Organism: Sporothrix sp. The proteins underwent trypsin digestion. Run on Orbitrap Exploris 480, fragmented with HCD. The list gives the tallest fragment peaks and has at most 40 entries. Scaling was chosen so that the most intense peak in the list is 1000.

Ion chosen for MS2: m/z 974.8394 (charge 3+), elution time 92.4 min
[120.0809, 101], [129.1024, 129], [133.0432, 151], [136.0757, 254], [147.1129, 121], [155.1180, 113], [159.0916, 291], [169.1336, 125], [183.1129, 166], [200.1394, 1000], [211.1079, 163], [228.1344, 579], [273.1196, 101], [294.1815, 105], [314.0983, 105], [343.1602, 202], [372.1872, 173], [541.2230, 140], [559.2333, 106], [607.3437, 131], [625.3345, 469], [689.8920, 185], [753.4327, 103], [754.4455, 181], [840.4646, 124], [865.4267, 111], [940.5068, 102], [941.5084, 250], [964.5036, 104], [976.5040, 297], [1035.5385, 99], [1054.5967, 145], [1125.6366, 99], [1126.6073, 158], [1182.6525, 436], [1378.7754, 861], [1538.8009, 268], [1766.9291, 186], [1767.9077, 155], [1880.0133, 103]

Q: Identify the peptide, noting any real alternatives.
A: NLDSELSANVIDLC[Carbamidomethyl]PVGALTSKPYAFK (almost certain, 99%)

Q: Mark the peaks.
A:
- 120.08: immonium F
- 129.10: y1-H2O
- 133.04: immonium C(cam)
- 136.08: immonium Y
- 147.11: y1
- 183.11: y3++
- 200.14: a2
- 211.11: b2-NH3
- 228.13: b2
- 273.12: internal-SAN
- 294.18: y2
- 343.16: b3
- 372.19: internal-SANV
- 541.22: b5-H2O
- 559.23: b5
- 625.33: y5
- 689.89: y13++
- 753.43: y6
- 840.46: y7
- 940.51: y17++
- 941.51: y8
- 1054.60: y9
- 1125.64: y10
- 1182.65: y11
- 1378.78: y13
- 1538.80: y14
- 1766.93: y16
- 1880.01: y17

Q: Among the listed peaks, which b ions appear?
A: b2, b3 and b5.

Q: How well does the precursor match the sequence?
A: Referenced to the computed m/z of 974.8354, the error is +4.1 ppm.